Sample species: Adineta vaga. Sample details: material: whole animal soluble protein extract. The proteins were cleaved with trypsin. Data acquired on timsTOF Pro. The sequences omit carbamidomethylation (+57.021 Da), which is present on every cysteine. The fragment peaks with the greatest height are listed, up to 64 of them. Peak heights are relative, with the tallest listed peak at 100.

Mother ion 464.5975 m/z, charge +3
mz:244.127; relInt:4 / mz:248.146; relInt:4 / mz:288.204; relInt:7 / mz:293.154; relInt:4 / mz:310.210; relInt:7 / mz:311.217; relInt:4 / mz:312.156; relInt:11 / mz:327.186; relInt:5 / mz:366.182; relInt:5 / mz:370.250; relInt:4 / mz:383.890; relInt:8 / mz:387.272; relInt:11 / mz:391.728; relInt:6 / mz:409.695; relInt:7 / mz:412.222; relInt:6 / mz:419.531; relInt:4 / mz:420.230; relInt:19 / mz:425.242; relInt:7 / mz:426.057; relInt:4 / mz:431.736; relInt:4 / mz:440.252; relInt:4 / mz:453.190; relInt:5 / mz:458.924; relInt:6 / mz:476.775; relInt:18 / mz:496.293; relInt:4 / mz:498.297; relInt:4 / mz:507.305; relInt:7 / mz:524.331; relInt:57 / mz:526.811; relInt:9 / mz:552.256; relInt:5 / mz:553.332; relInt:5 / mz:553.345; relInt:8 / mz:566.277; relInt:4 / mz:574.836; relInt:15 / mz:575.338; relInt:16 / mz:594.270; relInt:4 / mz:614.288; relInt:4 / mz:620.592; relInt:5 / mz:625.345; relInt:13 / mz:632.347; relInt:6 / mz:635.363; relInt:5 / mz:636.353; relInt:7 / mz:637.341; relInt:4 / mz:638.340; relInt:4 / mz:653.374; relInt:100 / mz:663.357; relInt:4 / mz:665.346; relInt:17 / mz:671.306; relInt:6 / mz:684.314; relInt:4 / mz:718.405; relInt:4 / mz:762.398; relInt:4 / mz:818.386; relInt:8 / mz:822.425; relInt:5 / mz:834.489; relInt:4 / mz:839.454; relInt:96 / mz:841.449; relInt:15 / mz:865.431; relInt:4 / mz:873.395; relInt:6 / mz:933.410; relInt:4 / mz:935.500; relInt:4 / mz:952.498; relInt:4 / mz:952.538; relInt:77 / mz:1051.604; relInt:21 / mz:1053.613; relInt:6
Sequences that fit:
- KDPVLWEHVLR 99%
Mods: none | Molecular formula: C65H102N18O16 | Explained intensity: 72% | Bonds covered: 9 of 10 | Observed mass: 1390.771 Da
Peak assignments: 244.127 -> b2; 288.204 -> y2; 312.156 -> int. DPV; 370.250 -> y3-NH3; 387.272 -> y3; 420.230 -> y6^2; 425.242 -> int. DPVL; 440.252 -> b4; 453.190 -> int. WEH; 458.924 -> parent-NH3^3; 476.775 -> y7^2; 496.293 -> int. PVLW; 507.305 -> y4-NH3; 524.331 -> y4; 552.256 -> int. WEHV; 553.332 -> b5; 566.277 -> int. LWEH; 574.836 -> y9^2; 575.338 -> y9^2 13C; 632.347 -> y10^2; 635.363 -> y5-H2O; 636.353 -> y5-NH3; 653.374 -> y5; 762.398 -> int. PVLWEH; 822.425 -> y6-NH3; 839.454 -> y6; 952.538 -> y7; 1051.604 -> y8